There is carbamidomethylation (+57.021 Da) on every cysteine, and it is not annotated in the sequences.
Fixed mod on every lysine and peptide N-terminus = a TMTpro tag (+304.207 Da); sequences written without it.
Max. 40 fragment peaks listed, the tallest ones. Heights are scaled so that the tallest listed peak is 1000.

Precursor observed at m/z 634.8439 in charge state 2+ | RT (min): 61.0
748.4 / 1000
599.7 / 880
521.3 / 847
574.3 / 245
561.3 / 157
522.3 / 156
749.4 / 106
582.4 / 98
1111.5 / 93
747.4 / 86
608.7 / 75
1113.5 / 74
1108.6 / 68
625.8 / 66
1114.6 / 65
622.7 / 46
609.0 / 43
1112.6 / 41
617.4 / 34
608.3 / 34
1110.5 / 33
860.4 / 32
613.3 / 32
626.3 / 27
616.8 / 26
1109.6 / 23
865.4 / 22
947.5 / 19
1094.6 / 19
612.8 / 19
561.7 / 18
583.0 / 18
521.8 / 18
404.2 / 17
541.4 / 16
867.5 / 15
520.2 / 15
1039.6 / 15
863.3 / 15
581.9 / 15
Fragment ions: y4 522.3, y6 748.4, b2 521.3, b4 747.4, b5 860.4, b6 947.5, b7 1094.6, parent-H2O^2+ 625.8, y6 isotope 749.4
Sequence: TDPELSFR (near certain, 99%)
Mods: only the fixed ones; Elemental formula: C50[13C]7H90N12[15N]2O18; Bonds covered: 5 of 7; Protein: AB hydrolase-1 domain-containing protein (KY5_5029c, A0A291QEV7); Location: 152-159; Observed mass: 1267.673 Da; Residues whose order the peaks leave open: T1-D2, P3-E4

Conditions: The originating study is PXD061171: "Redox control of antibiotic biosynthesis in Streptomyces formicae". The sample was taken from Streptomyces formicae. Sample details: material: whole-cell biomass; medium: SFM agar; time: 5 days growth. For digestion, trypsin was used. Fragment spectra were generated by CID and measured on Orbitrap Eclipse. Fragment m/z values are accurate only to about 0.5.